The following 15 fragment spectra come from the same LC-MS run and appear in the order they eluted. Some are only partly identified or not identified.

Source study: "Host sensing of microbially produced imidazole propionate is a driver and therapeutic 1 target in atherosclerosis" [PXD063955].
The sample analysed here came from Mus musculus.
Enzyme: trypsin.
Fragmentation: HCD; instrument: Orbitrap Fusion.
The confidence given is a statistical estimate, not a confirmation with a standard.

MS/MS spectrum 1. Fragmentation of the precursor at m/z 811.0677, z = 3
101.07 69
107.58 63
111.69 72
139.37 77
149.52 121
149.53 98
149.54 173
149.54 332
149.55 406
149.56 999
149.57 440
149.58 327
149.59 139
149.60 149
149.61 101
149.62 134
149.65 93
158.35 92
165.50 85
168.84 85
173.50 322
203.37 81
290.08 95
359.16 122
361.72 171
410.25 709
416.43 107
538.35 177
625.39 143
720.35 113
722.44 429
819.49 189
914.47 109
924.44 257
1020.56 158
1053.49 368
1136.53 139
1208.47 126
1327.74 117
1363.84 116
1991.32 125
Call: (+304.21)-SGSDC(+57.02)LETQESGGPPSSK(+304.21) 0.90
Assigned peaks: 101.07: imm(Q) | 359.16: ETQ internal | 361.72: y(4)(2+) | 410.25: y(5)(2+) | 538.35: y(2) | 625.39: y(3) | 722.44: y(4) | 819.49: y(5) | 924.44: b(6) | 1020.56: y(8) | 1053.49: b(7) | 1136.53: b(8)-H2O

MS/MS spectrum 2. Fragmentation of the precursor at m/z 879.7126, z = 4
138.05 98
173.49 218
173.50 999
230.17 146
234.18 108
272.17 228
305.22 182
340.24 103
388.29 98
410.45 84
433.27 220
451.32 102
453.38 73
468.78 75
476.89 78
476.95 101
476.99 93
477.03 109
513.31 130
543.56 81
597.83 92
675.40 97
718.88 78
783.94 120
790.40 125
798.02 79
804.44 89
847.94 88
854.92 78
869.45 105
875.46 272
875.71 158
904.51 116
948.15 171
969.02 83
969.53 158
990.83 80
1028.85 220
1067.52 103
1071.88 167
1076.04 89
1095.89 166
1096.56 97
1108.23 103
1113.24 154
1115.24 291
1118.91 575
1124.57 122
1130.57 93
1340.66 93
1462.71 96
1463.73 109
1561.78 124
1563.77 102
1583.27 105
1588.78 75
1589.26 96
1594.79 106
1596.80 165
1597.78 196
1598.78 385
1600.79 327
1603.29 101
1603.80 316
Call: (+304.21)-QLEEEK(+304.21)NSLQEQQEEEEEARK(+304.21) 0.99
Assigned peaks: 305.22: whole tag | 433.27: b(1) | 451.32: y(1) | 468.78: y(5)(2+) | 597.83: y(7)(2+) | 675.40: b(3) | 783.94: b(8)(2+) | 790.40: y(10)(2+) | 804.44: b(4) | 854.92: y(11)(2+) | 875.46: precursor-NH3(4+) | 875.71: precursor-NH3(4+) iso1 | 904.51: b(10)(2+) | 969.02: b(11)(2+) | 969.53: b(11)(2+) iso1 | 990.83: y(19)(3+) | 1067.52: y(15)-NH3(2+) | 1076.04: y(15)(2+) | 1561.78: y(10)-H2O

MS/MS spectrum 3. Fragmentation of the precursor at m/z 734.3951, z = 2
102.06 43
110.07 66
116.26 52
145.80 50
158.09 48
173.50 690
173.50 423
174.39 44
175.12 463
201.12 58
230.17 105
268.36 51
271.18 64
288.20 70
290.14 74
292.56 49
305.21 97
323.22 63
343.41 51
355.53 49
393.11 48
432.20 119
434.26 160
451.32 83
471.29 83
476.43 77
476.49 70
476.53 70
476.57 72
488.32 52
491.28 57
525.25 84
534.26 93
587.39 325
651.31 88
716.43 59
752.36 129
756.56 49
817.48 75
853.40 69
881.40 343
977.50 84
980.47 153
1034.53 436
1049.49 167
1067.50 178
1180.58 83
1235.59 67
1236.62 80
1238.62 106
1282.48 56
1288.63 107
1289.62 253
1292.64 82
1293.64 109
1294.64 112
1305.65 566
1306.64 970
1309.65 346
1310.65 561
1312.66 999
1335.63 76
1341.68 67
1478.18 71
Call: (+304.21)-EGC(+57.02)TEVSLLR 0.99
Assigned peaks: 102.06: imm(E) | 158.09: y(1)-NH3 | 175.12: y(1) | 271.18: y(2)-NH3 | 288.20: y(2) | 305.21: whole tag | 434.26: b(1) | 471.29: y(4)-NH3 | 488.32: y(4) | 491.28: b(2) | 587.39: y(5) | 651.31: b(3) | 716.43: y(6) | 752.36: b(4) | 817.48: y(7) | 853.40: a(5) | 881.40: b(5) | 977.50: y(8) | 980.47: b(6) | 1034.53: y(9) | 1049.49: b(7)-H2O | 1067.50: b(7) | 1180.58: b(8)

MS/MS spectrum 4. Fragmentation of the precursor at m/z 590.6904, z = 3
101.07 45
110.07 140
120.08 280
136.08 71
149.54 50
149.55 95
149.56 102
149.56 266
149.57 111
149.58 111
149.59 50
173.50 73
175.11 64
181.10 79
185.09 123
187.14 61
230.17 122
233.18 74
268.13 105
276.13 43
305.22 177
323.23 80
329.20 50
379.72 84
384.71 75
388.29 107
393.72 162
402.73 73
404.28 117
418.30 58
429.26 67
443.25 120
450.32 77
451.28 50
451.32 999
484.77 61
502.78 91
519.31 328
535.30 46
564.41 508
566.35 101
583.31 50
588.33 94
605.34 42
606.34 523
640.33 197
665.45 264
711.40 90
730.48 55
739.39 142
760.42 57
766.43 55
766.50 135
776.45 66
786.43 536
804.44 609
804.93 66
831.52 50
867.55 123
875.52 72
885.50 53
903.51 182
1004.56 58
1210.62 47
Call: (+304.21)-VDSPTVTTTLK(+304.21) 0.99
Assigned peaks: 185.09: SP internal | 305.22: whole tag | 404.28: b(1) | 451.32: y(1) | 519.31: b(2) | 564.41: y(2) | 588.33: b(3)-H2O | 606.34: b(3) | 665.45: y(3) | 766.50: y(4) | 776.45: a(5) | 786.43: b(5)-H2O | 804.44: b(5) | 867.55: y(5) | 875.52: a(6) | 885.50: b(6)-H2O | 903.51: b(6) | 1004.56: b(7)

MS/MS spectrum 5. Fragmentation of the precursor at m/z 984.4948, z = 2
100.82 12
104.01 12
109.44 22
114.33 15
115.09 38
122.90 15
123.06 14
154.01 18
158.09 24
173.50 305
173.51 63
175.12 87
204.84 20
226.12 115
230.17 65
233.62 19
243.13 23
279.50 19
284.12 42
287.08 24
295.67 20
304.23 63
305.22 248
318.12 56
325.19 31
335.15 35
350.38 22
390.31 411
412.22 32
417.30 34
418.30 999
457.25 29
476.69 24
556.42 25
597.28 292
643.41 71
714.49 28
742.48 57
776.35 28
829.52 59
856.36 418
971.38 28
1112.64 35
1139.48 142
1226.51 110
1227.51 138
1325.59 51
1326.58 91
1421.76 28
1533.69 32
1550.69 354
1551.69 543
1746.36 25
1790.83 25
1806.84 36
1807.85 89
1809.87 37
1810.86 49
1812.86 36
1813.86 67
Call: (+304.21)-LPQVSPADSGDYVC(+57.02)R 0.99
Assigned peaks: 158.09: y(1)-NH3 | 175.12: y(1) | 226.12: PQ internal | 284.12: PAD internal | 305.22: whole tag | 318.12: y(2)-NH3 | 325.19: PQV internal | 335.15: y(2) | 390.31: a(1) | 412.22: PQVS internal | 418.30: b(1) | 597.28: y(4) | 643.41: b(3) | 714.49: a(4) | 742.48: b(4) | 829.52: b(5) | 856.36: y(7) | 971.38: y(8) | 1112.64: b(8) | 1139.48: y(10) | 1226.51: y(11) | 1227.51: y(11) iso1 | 1325.59: y(12) | 1550.69: y(14) | 1551.69: y(14) iso1

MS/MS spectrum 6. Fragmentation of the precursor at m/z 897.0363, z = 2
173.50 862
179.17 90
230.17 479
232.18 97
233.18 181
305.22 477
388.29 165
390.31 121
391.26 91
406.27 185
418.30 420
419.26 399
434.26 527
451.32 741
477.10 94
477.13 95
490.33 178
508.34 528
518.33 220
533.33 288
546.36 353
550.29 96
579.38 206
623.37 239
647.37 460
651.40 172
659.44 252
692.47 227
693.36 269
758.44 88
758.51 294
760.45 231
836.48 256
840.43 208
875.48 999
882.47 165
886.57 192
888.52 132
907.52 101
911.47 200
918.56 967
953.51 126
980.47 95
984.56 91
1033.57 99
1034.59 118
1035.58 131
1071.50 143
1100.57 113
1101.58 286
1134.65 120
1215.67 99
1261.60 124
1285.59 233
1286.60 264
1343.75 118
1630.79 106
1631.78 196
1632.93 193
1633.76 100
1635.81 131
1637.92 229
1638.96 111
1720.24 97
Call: (+304.21)-LQLVQAGQAEK(+304.21) 0.90
Assigned peaks: 305.22: whole tag | 390.31: a(1) | 418.30: b(1) | 451.32: y(1) | 546.36: b(2) | 651.40: y(3) | 659.44: b(3) | 758.51: b(4) | 836.48: y(5) | 886.57: b(5) | 907.52: y(6) | 1035.58: y(7) | 1134.65: y(8)

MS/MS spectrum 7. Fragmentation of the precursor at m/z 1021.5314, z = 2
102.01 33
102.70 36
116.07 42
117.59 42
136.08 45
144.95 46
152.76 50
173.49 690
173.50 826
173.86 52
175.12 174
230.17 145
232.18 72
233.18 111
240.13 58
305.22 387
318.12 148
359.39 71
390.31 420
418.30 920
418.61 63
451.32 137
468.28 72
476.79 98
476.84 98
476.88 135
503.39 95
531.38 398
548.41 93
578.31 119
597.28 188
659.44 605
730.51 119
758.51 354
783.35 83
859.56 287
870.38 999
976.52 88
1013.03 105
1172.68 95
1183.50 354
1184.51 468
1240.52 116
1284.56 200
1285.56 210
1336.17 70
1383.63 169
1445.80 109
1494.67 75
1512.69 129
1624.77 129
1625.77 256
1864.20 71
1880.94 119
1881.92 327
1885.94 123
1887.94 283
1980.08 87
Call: (+304.21)-LLQVTPTDSGEYVC(+57.02)R 0.99
Assigned peaks: 136.08: imm(Y) | 175.12: y(1) | 305.22: whole tag | 318.12: y(2)-NH3 | 390.31: a(1) | 418.30: b(1) | 503.39: a(2) | 531.38: b(2) | 597.28: y(4) | 659.44: b(3) | 730.51: a(4) | 758.51: b(4) | 783.35: y(6) | 859.56: b(5) | 870.38: y(7) | 1013.03: precursor-NH3(2+) | 1172.68: b(8) | 1183.50: y(10) | 1184.51: y(10) iso1 | 1284.56: y(11) | 1285.56: y(11) iso1 | 1383.63: y(12) | 1445.80: b(11) | 1494.67: y(13)-NH3 | 1624.77: y(14)

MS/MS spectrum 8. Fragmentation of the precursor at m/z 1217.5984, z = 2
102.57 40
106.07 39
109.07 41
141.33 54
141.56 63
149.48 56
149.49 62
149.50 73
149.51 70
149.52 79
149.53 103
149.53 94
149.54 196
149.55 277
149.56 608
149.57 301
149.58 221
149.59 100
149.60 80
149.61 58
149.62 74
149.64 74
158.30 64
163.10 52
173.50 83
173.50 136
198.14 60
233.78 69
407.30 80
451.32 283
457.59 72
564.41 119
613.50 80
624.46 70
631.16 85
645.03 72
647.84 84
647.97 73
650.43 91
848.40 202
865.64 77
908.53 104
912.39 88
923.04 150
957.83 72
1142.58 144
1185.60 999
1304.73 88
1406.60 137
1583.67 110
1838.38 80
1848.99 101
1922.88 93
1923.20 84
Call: (+42.01)-M(+15.99)ERPQPDSMPQDLSEALK(+304.21) 0.80; or (+42.01)-MERPQPDSM(+15.99)PQDLSEALK(+304.21) 0.10
The doubt is over which residue is modified.
Assigned peaks (first sequence): 451.32: y(1) | 564.41: y(2) | 848.40: b(7)-CH4SO | 912.39: b(7) | 1185.60: precursor-CH4SO(2+) | 1304.73: y(9) | 1406.60: b(12)-CH4SO | 1583.67: b(13)

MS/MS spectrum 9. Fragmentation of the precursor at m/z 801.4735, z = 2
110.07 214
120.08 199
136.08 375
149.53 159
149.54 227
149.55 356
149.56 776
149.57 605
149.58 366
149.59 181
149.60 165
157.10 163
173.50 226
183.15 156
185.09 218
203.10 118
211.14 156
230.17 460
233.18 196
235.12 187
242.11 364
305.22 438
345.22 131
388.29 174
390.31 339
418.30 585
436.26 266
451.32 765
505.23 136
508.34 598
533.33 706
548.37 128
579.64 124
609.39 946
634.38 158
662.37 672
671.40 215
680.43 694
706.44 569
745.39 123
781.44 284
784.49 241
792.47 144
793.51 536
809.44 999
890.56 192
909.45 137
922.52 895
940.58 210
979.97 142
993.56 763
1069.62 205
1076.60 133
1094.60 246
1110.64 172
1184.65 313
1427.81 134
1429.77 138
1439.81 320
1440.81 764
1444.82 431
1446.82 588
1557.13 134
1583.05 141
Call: (+304.21)-IDEFLATGK(+304.21) 0.99
Assigned peaks: 120.08: imm(F) | 305.22: whole tag | 390.31: a(1) | 418.30: b(1) | 451.32: y(1) | 505.23: DEFL internal | 508.34: y(2) | 533.33: b(2) | 609.39: y(3) | 634.38: a(3) | 662.37: b(3) | 680.43: y(4) | 781.44: a(4) | 792.47: precursor-H2O(2+) | 793.51: y(5) | 809.44: b(4) | 922.52: b(5) | 940.58: y(6) | 993.56: b(6) | 1069.62: y(7) | 1076.60: b(7)-H2O | 1094.60: b(7) | 1184.65: y(8)

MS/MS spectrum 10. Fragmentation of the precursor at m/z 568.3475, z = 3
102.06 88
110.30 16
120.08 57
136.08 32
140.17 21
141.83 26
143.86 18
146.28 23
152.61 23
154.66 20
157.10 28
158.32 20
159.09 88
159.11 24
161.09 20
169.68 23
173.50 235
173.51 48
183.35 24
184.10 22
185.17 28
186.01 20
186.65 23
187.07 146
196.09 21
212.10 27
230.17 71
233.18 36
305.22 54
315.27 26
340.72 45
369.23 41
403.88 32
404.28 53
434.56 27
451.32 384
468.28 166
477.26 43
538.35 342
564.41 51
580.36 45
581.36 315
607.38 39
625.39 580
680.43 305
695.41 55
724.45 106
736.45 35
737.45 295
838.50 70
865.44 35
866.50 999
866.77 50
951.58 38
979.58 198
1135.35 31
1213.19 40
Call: (+304.21)-YLVGELVSSK(+304.21) 0.99
Assigned peaks: 102.06: imm(E) | 136.08: imm(Y) | 157.10: VG internal | 187.07: GE internal | 305.22: whole tag | 451.32: y(1) | 468.28: b(1) | 538.35: y(2) | 581.36: b(2) | 607.38: y(3)-H2O | 625.39: y(3) | 680.43: b(3) | 724.45: y(4) | 737.45: b(4) | 838.50: a(5) | 866.50: b(5) | 951.58: a(6) | 979.58: b(6)

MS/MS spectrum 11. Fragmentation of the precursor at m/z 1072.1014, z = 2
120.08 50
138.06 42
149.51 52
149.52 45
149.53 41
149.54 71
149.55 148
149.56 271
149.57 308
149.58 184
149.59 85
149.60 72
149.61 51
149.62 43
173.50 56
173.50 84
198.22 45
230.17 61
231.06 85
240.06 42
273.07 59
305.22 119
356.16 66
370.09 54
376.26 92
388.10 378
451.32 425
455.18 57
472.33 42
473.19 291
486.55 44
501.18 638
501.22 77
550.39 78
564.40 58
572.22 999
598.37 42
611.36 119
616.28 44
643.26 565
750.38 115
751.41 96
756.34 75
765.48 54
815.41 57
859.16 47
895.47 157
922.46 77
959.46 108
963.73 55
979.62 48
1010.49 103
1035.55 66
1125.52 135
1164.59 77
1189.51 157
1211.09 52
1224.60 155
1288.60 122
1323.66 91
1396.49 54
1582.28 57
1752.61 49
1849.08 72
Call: (+304.21)-AC(+57.02)VDTALENLSTLK(+304.21) 0.90
Assigned peaks: 305.22: whole tag | 376.26: b(1) | 451.32: y(1) | 564.40: y(2) | 750.38: b(4) | 922.46: b(6) | 979.62: y(6) | 1035.55: b(7) | 1164.59: b(8)

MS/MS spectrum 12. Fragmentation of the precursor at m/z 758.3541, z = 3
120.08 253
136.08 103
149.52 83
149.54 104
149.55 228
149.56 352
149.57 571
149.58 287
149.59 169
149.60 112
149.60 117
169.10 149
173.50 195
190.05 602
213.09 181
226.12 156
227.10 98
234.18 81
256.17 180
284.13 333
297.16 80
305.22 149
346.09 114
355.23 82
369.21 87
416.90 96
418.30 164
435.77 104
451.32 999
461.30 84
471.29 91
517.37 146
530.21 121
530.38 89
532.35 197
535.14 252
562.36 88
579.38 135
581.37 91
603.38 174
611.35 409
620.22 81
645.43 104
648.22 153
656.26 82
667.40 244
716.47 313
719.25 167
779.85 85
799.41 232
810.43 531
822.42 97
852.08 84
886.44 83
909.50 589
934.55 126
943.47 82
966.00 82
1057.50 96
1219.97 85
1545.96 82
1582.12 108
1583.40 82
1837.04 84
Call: (+42.01)-M(+15.99)DDDIAALVVDNGSGMC(+57.02)K(+304.21) 0.99
Assigned peaks: 190.05: b(1) | 256.17: IAA internal | 305.22: whole tag | 346.09: DDD internal | 355.23: AALV internal | 451.32: y(1) | 535.14: b(4) | 611.35: y(2) | 620.22: a(5) | 648.22: b(5) | 719.25: b(6) | 799.41: y(4) | 886.44: y(5) | 943.47: y(6) | 1057.50: y(7)

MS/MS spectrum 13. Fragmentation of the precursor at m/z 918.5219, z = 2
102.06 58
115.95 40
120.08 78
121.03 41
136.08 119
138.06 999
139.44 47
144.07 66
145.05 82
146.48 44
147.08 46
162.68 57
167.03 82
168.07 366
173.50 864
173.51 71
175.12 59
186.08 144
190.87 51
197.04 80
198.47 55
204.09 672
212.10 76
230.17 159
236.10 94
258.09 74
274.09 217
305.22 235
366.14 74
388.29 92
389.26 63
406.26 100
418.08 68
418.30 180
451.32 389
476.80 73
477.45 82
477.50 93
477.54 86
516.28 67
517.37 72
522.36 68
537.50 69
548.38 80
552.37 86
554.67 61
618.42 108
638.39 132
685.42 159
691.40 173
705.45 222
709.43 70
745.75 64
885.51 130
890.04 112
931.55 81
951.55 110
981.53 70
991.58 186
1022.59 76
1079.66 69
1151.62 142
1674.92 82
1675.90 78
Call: (+304.21)-TLGDFLAEYAK(+304.21) 0.99
Assigned peaks: 102.06: imm(E) | 120.08: imm(F) | 136.08: imm(Y) | 305.22: whole tag | 406.26: b(1) | 451.32: y(1) | 522.36: y(2) | 548.38: a(3) | 685.42: y(3) | 691.40: b(4) | 885.51: y(5) | 951.55: b(6) | 1022.59: b(7) | 1151.62: b(8)

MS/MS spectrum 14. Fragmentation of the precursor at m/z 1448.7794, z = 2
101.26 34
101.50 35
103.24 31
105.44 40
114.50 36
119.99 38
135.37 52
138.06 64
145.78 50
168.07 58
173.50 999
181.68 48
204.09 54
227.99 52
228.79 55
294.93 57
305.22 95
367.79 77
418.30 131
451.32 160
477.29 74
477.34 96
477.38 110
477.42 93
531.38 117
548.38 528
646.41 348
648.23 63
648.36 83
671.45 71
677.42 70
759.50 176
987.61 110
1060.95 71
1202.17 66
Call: (+304.21)-IIDIIDTTGSGDVNTATEVEPK(+304.21) 0.90
Assigned peaks: 305.22: whole tag | 418.30: b(1) | 451.32: y(1) | 531.38: b(2) | 548.38: y(2) | 646.41: b(3) | 677.42: y(3) | 759.50: b(4) | 987.61: b(6)

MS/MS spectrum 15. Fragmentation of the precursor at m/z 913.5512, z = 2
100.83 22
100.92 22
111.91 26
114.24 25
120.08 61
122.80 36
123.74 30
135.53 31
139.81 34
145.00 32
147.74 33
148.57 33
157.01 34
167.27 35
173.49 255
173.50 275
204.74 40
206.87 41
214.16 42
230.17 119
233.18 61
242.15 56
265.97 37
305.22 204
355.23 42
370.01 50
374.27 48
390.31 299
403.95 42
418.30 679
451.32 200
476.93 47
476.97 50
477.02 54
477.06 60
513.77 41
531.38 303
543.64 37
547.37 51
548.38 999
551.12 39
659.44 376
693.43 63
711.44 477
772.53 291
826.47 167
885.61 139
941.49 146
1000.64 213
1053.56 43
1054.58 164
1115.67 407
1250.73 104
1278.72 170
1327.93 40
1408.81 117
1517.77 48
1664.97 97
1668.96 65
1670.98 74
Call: (+304.21)-IIQLLDDYPK(+304.21) 0.99
Assigned peaks: 214.16: IQ-CO internal | 242.15: IQ internal | 305.22: whole tag | 355.23: IQL internal | 390.31: a(1) | 418.30: b(1) | 451.32: y(1) | 531.38: b(2) | 548.38: y(2) | 659.44: b(3) | 693.43: y(3)-H2O | 711.44: y(3) | 772.53: b(4) | 826.47: y(4) | 885.61: b(5) | 941.49: y(5) | 1000.64: b(6) | 1054.58: y(6) | 1115.67: b(7) | 1250.73: a(8) | 1278.72: b(8) | 1408.81: y(9)